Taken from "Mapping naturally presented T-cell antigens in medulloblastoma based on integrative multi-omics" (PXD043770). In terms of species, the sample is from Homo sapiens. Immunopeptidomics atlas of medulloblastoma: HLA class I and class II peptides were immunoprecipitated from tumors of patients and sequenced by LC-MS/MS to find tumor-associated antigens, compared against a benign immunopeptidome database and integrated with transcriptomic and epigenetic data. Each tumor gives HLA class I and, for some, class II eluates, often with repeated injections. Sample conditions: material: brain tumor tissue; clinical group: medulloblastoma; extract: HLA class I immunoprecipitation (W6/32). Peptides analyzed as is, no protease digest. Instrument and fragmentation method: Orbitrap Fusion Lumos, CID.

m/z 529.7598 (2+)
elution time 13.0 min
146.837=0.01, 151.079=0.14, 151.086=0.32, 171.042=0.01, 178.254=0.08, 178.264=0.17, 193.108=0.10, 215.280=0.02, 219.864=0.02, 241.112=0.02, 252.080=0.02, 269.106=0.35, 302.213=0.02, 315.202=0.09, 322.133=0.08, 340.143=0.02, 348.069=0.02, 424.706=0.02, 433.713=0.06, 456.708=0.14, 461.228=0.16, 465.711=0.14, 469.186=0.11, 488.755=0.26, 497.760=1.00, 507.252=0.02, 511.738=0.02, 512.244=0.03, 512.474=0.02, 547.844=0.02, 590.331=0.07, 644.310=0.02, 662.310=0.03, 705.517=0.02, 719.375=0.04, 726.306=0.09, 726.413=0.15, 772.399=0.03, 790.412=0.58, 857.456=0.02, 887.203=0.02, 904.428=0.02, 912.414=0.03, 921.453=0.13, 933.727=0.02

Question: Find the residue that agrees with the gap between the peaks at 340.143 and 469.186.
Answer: The peaks are 129.043 apart, matching glutamate (E) with residue mass 129.043.

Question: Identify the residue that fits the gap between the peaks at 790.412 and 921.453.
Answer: The residue matching the gap of 131.041 is methionine (M), residue mass 131.040.

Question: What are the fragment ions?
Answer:
315.202	y3
590.331	y5
719.375	y6
790.412	y7
921.453	y8
461.228	y8++
269.106	b2
340.143	b3
469.186	b4
456.708	b8++
726.413	y7-CH4SO
772.399	y7-H2O
857.456	y8-CH4SO
904.428	y8-NH3
322.133	b3-H2O
726.306	b6-H2O
241.112	a2
497.760	precursor-CH4SO++

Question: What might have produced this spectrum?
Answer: HMAEKM[Oxidation]PAK [99%]

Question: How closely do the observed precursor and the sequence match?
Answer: Calculated m/z 529.7597 implies an error of +0.2 ppm.

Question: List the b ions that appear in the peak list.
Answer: b2, b3, b4 and b8.